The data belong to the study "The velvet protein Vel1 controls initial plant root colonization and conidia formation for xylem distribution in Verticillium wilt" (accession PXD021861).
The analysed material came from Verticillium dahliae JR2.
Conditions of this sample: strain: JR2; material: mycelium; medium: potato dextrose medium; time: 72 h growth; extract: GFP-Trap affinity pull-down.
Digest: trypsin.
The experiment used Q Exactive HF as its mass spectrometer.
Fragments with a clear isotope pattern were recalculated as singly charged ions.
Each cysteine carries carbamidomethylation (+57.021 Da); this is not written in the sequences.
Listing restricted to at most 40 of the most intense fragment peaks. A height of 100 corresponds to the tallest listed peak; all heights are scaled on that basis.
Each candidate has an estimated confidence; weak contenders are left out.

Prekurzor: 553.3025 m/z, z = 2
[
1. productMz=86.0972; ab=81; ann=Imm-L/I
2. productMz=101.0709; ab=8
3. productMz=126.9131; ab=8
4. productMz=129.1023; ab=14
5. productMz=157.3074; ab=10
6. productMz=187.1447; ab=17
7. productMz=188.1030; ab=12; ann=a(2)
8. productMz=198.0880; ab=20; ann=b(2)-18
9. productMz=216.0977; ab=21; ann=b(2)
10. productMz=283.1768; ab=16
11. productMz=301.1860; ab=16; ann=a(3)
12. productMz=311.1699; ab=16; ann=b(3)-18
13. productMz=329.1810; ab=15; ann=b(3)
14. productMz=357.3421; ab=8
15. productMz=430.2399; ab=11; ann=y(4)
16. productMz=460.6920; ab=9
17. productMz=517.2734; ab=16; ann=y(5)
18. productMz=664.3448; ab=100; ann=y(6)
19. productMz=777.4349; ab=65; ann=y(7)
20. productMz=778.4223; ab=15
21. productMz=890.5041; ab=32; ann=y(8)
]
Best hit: NTIIFSPTGR
Posterior probability: 0.99
Elemental formula: C49H80N14O15
Calculated mass: 1104.5928 Da
Precursor error: -2.1 ppm
Backbone bonds with an ion: 5 of 9
Measured neutral mass: 1104.590 Da